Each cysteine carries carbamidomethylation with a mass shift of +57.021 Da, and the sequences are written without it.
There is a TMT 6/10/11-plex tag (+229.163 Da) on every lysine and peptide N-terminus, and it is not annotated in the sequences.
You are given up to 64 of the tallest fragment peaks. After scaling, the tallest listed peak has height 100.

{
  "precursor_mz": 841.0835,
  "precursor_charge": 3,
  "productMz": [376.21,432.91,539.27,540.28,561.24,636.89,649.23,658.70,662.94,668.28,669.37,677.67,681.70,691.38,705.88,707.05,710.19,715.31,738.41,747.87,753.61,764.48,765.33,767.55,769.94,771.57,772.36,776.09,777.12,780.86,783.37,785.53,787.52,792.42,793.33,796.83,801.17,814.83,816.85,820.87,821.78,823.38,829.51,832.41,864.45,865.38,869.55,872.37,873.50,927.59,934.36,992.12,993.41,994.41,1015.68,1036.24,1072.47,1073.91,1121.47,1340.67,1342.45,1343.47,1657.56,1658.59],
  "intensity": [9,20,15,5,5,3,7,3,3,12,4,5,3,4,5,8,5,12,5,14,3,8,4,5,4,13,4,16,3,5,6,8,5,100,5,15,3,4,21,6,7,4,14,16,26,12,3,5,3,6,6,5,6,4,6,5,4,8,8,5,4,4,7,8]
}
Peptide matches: {"LLESSLSSS[Phospho]EGEEPVEYK": "very low", "LLESSLSS[Phospho]SEGEEPVEYK": "very low", "LLESSLS[Phospho]SSEGEEPVEYK": "very low", "LLES[Phospho]SLSSSEGEEPVEYK": "very low"}
The site of the modification is ambiguous.
Protein match: Integrin alpha-5 (ITGA5, P08648)
Species: Homo sapiens
What each peak is, taking the likeliest candidate: 376.21 is y1 | 432.91 is y5²⁺ | 539.27 is y2 | 540.28 is y2+i | 662.94 is b10-H2O²⁺ | 668.28 is y3 | 669.37 is y3+i | 691.38 is b11-H2O²⁺ | 738.41 is y10²⁺ | 816.85 is y12-NH3²⁺ or y12-H2O²⁺ | 829.51 is b13²⁺ | 864.45 is y5 | 865.38 is y5+i | 872.37 is b6 | 873.50 is b6+i | 927.59 is b15²⁺ | 992.12 is b16²⁺ | 993.41 is y6 | 994.41 is y6+i | 1073.91 is b17²⁺ | 1342.45 is b10 | 1343.47 is b10+i | 1657.56 is b13 | 1658.59 is b13+i

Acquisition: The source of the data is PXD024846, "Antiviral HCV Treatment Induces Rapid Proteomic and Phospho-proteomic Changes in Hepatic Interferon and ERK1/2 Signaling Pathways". The specimen is from Homo sapiens. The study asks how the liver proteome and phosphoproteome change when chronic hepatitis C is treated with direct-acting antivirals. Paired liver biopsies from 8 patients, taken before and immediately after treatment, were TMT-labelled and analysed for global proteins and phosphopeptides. Experimental condition: material: liver biopsy; clinical group: chronic hepatitis C virus infection; treatment: before and after direct-acting antiviral therapy mixed in TMT plex. Mass spectrometer used: Orbitrap Fusion. Fragment m/z values are accurate only to about 0.5.